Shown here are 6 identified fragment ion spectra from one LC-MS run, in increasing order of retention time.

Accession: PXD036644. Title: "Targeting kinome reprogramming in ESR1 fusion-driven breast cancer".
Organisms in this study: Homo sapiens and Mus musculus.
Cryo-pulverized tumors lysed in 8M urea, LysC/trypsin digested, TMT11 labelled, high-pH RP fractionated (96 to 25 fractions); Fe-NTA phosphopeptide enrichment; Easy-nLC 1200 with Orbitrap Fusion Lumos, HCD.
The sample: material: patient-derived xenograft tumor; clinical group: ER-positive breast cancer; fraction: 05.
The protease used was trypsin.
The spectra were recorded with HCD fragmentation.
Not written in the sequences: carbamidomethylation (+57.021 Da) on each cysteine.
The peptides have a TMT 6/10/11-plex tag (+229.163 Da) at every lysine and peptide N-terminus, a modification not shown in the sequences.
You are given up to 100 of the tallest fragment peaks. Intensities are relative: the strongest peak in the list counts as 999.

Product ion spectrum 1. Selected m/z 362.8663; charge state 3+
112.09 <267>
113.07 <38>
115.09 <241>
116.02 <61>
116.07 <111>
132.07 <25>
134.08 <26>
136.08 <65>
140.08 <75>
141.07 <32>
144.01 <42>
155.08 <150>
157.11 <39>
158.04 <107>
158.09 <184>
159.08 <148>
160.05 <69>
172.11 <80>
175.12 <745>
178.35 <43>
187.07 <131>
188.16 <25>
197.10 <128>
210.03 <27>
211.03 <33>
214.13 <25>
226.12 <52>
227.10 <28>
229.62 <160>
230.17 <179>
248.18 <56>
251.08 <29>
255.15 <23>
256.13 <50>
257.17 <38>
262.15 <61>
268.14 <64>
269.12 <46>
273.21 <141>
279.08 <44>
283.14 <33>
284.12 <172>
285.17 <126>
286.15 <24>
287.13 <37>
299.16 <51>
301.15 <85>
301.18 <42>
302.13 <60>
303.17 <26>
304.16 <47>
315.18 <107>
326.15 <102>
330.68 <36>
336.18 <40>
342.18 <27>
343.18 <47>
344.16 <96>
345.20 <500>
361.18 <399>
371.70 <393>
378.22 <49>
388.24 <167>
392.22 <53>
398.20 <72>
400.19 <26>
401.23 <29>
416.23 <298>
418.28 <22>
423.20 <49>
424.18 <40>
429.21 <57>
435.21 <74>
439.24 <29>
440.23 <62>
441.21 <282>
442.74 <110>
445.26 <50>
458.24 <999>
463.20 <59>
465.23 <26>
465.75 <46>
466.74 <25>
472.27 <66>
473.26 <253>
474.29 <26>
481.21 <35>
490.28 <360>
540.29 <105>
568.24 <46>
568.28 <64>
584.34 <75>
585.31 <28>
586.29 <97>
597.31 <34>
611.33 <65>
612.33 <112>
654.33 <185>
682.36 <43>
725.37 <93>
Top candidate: DAGRPGER
Match confidence: very high
Other candidates: nothing close
Chemical formula: C41[13C]4H76N15[15N]O15
Matched intensity: 62%
Order not fixed by the main ion series: none
Peak assignments:
imm. R-NH3: 112.09
int PG: 155.08
y1-H2O: 157.11
y1-NH3: 158.09
int GE-CO: 159.08
y1: 175.12
int GE: 187.07
int GR: 214.13
y4 2+: 229.62
intact tag: 230.17
int PGE: 284.12
int AGR: 285.17
y2-H2O: 286.15
y2-NH3: 287.13
y5-NH3 2+: 299.16
y2: 304.16
b4 2+: 315.18
y6 2+: 336.18
y3-NH3: 344.16
b1: 345.20
y3: 361.18
y7 2+: 371.70
a2: 388.24
b6 2+: 392.22
b2: 416.23
y4-H2O: 440.23
y4-NH3: 441.21
a3: 445.26
y4: 458.24
b3: 473.26
y5-NH3: 597.31
b4-NH3: 612.33
y6-NH3: 654.33
y7-NH3: 725.37

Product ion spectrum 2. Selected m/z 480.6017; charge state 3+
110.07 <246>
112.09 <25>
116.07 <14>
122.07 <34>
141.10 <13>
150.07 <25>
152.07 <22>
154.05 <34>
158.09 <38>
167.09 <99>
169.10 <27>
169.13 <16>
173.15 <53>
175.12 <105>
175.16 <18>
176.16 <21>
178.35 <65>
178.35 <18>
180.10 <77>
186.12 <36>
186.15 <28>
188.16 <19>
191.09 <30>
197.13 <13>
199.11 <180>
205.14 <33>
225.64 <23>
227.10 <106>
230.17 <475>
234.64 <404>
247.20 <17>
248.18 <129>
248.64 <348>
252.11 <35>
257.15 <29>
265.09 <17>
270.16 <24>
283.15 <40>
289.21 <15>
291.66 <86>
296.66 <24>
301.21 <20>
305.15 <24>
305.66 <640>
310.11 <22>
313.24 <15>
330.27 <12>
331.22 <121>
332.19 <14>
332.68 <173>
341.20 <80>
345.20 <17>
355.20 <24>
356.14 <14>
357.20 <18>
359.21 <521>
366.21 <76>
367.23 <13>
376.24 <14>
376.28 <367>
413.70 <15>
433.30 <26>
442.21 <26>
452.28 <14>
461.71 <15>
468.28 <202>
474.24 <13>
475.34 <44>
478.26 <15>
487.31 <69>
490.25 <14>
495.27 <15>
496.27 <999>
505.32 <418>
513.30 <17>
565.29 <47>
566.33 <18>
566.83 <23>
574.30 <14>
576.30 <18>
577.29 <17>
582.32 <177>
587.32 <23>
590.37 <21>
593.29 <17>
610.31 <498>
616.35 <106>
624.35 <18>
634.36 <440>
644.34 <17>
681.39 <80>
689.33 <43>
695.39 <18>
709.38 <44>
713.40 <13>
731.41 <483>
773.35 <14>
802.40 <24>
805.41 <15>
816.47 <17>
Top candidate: EHNVPEEK
Match confidence: very high
Other candidates: nothing close
Chemical formula: C57[13C]8H104N14[15N]2O20
Matched intensity: 73%
Order not fixed by the main ion series: none
Peak assignments:
imm. H: 110.07
int VP-CO: 169.13
int VP: 197.13
int PE-CO: 199.11
int PE: 227.10
intact tag: 230.17
b2 2+: 248.64
int HN: 252.11
b3-H2O 2+: 296.66
b3 2+: 305.66
a1: 331.22
b4 2+: 355.20
int PEE: 356.14
y4-H2O 2+: 357.20
b1: 359.21
y4 2+: 366.21
y1: 376.28
a2: 468.28
b2-H2O: 478.26
y2-H2O: 487.31
b2: 496.27
y2: 505.32
a3: 582.32
b3-NH3: 593.29
b3: 610.31
y3-H2O: 616.35
y3: 634.36
a4: 681.39
b4: 709.38
y4-H2O: 713.40
y4: 731.41

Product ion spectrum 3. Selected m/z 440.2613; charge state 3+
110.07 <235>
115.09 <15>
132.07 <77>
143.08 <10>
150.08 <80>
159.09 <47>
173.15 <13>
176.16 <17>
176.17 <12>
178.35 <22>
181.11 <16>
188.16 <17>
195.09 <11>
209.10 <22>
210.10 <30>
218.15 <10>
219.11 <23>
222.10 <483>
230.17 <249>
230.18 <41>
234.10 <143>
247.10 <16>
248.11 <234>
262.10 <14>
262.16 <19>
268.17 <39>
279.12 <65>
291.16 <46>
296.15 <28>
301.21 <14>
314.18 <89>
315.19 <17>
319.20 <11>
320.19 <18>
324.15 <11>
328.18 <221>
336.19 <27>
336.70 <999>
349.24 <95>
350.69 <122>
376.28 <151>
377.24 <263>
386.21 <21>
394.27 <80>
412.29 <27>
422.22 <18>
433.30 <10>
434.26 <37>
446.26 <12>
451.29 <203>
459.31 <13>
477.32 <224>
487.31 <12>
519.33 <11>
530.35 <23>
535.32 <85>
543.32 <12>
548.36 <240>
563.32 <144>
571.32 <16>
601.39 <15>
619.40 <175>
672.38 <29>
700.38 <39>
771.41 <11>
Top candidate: FWHAATK
Match confidence: very high
Other candidates: nothing close
Chemical formula: C58[13C]8H97N13[15N]2O13
Matched intensity: 40%
Order not fixed by the main ion series: none
Peak assignments:
imm. H: 110.07
imm. W: 159.09
intact tag: 230.17
a1: 349.24
b3 2+: 350.69
y1: 376.28
b1: 377.24
b4 2+: 386.21
p-H2O 3+: 434.26
y2-H2O: 459.31
y2: 477.32
y3-H2O: 530.35
a2: 535.32
y3: 548.36
b2: 563.32
y4-H2O: 601.39
y4: 619.40
a3: 672.38
b3: 700.38
b4: 771.41

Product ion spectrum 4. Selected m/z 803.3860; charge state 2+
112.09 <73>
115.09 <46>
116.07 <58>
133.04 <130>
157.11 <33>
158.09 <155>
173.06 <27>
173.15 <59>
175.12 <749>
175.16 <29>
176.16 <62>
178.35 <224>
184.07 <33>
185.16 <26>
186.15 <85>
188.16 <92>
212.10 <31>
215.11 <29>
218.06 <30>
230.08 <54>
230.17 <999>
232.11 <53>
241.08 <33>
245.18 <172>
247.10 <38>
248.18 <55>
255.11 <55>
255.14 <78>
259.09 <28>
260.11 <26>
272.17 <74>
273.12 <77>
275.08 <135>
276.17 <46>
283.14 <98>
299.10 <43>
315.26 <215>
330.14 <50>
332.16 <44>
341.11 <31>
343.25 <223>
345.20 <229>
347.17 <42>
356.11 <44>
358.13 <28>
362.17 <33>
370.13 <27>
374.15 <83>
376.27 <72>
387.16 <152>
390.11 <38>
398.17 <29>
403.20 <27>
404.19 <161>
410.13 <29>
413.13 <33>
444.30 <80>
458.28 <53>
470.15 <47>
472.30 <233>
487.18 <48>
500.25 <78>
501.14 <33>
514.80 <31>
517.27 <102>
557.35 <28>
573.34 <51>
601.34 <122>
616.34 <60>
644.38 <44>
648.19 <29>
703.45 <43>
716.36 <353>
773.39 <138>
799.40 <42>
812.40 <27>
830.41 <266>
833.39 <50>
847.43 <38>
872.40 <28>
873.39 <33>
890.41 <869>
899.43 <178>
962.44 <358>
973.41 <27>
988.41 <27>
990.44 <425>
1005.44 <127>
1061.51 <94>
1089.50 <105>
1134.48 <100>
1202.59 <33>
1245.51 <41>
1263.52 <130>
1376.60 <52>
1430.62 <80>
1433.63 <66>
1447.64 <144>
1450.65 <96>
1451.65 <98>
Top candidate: LEEDGGCVIGGDR
Match confidence: very high
Other candidates: nothing close
Chemical formula: C62[13C]4H109N18[15N]O25S
Matched intensity: 70%
Order not fixed by the main ion series: G11-D12
Peak assignments:
imm. R-NH3: 112.09
imm. C(cam): 133.04
y1-H2O: 157.11
y1-NH3: 158.09
int DG: 173.06
y1: 175.12
int GC: 218.06
int DGG: 230.08
intact tag: 230.17
int CV-CO: 232.11
int EE-H2O: 241.08
int EE: 259.09
int CV: 260.11
y2-NH3: 273.12
int GGC: 275.08
a1: 315.26
y3-NH3: 330.14
b1: 343.25
y3: 347.17
int GGCV: 374.15
y4-NH3: 387.16
int DGGC: 390.11
y4: 404.19
a2: 444.30
b2: 472.30
y5-NH3: 500.25
y5: 517.27
a3: 573.34
b3: 601.34
y6: 616.34
b4: 716.36
b5: 773.39
b6-H2O: 812.40
b6: 830.41
y8: 833.39
y9-H2O: 872.40
y9-NH3: 873.39
y9: 890.41
a7: 962.44
y10-NH3: 988.41
b7: 990.44
y10: 1005.44
a8: 1061.51
b8: 1089.50
y11: 1134.48
b9: 1202.59
y12-H2O: 1245.51
y12: 1263.52

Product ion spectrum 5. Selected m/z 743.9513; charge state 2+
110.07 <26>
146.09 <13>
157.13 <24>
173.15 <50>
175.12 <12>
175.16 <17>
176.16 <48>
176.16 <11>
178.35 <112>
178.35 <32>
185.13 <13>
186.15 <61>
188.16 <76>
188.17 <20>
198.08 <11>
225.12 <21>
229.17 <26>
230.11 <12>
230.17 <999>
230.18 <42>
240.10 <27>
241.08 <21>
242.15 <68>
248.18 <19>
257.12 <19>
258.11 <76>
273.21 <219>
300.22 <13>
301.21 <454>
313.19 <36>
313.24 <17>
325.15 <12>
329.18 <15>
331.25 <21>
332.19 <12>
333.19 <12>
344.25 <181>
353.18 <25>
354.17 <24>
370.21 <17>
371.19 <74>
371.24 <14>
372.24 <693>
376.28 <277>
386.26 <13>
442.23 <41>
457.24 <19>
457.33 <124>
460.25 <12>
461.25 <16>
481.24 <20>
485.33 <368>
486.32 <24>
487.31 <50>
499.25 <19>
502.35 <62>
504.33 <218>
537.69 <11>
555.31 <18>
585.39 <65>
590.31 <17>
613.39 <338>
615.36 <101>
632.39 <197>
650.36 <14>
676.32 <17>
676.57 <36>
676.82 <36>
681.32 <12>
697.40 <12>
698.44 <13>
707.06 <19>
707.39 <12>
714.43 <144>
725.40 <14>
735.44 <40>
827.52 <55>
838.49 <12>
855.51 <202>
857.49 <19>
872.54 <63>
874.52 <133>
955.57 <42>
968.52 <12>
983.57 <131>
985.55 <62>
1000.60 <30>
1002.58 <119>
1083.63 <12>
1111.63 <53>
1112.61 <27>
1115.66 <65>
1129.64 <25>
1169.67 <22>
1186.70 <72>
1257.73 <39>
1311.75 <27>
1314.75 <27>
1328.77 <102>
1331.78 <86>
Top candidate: AAIQELQQK
Match confidence: very high
Other candidates: nothing close
Chemical formula: C60[13C]8H117N15[15N]2O19
Matched intensity: 77%
Order not fixed by the main ion series: E5-L6
Peak assignments:
int AI-CO: 157.13
int AI: 185.13
int QE-CO: 230.11
intact tag: 230.17
int QE-H2O: 240.10
int IQ: 242.15
int QQ: 257.12
int QE: 258.11
a1: 273.21
b1: 301.21
int AIQ: 313.19
a2: 344.25
int IQE-H2O: 353.18
int LQQ: 370.21
int IQE: 371.19
b2: 372.24
y1: 376.28
int AIQE: 442.23
a3: 457.33
b3: 485.33
y2-H2O: 486.32
y2-NH3: 487.31
int QELQ: 499.25
y2: 504.33
a4: 585.39
b4: 613.39
y3-NH3: 615.36
y3: 632.39
b5-NH3: 725.40
p-NH3 2+: 735.44
a6: 827.52
b6-NH3: 838.49
b6: 855.51
y5-NH3: 857.49
y5: 874.52
a7: 955.57
b7: 983.57
y6-NH3: 985.55
y6: 1002.58
a8: 1083.63
b8: 1111.63
y7: 1115.66
y8-NH3: 1169.67
y8: 1186.70

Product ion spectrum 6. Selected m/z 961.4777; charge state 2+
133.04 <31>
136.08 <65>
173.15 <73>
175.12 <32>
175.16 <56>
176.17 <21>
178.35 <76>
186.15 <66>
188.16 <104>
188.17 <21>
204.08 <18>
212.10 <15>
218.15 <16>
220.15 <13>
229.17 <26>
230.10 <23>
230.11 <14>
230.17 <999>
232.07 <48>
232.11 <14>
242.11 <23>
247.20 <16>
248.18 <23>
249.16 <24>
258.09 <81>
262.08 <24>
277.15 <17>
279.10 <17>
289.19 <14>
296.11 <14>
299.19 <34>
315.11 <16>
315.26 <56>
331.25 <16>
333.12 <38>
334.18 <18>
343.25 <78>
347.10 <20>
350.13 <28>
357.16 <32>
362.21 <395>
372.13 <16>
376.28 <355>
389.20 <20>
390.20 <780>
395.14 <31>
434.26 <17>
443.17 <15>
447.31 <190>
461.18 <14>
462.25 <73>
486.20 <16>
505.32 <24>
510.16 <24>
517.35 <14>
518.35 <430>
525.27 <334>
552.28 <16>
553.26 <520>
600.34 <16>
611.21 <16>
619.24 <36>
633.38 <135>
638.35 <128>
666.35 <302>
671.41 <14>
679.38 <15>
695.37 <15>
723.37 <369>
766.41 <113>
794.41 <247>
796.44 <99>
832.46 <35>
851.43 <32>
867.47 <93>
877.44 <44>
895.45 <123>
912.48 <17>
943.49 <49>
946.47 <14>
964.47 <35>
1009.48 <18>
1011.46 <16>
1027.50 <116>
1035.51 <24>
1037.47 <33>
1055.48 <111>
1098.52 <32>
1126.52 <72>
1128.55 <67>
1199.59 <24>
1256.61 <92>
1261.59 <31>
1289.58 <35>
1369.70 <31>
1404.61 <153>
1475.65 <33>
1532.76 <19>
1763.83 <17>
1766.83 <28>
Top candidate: CYLGATCAYDAAK
Match confidence: very high
Other candidates: nothing close
Chemical formula: C78[13C]8H134N18[15N]2O25S2
Matched intensity: 80%
Order not fixed by the main ion series: none
Peak assignments:
imm. C(cam): 133.04
imm. Y: 136.08
int CA-CO: 204.08
int GAT-H2O: 212.10
int GAT: 230.11
intact tag: 230.17
int CA: 232.07
int YL-CO: 249.16
int TC: 262.08
int YL: 277.15
int YD: 279.10
int ATC-H2O: 315.11
int ATC: 333.12
int YLG: 334.18
int AYD: 350.13
a1: 362.21
y1: 376.28
b1: 390.20
int CAY: 395.14
y2: 447.31
int CAYD: 510.16
y3: 518.35
a2: 525.27
b2: 553.26
y4: 633.38
a3: 638.35
b3: 666.35
a4: 695.37
b4: 723.37
a5: 766.41
b5: 794.41
y5: 796.44
y6: 867.47
b6-H2O: 877.44
b6: 895.45
b7-H2O: 1037.47
b7: 1055.48
a8: 1098.52
b8: 1126.52
y8: 1128.55
y9: 1199.59
y10: 1256.61
a9: 1261.59
b9: 1289.58
y11: 1369.70
b10: 1404.61
b11: 1475.65
y12: 1532.76